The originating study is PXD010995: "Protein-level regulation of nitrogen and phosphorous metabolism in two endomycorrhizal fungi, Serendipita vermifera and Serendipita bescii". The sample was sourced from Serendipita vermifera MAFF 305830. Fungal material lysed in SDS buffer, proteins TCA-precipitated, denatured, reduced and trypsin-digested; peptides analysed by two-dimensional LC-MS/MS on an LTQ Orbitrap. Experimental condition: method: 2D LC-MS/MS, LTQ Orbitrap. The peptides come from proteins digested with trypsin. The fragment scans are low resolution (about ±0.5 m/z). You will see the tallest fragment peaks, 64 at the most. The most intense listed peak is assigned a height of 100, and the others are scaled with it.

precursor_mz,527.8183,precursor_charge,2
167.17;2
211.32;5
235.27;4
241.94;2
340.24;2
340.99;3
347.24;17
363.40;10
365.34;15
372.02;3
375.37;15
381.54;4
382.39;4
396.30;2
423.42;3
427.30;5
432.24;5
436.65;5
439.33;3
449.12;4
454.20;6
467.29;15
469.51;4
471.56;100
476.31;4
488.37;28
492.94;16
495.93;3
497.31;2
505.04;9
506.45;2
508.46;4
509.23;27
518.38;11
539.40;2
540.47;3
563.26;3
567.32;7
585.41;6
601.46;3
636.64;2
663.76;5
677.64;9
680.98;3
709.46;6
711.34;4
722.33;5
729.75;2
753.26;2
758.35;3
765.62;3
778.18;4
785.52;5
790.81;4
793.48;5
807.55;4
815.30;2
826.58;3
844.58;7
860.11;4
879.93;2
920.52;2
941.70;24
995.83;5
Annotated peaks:
- 211.32: b2
- 365.34: y6++
- 375.37: y3
- 454.20: b4
- 471.56: y8++
- 488.37: y4
- 567.32: b5
- 601.46: y5
- 793.48: b7
- 826.58: y7-H2O
- 844.58: y7
- 941.70: y8
What it could be:
- IPDQLLISR (secure, 99%)
Explained intensity: 45%
Bonds covered: 7 of 8
Neutral mass: 1053.622 Da
Order not fixed by the main ion series: S8-R9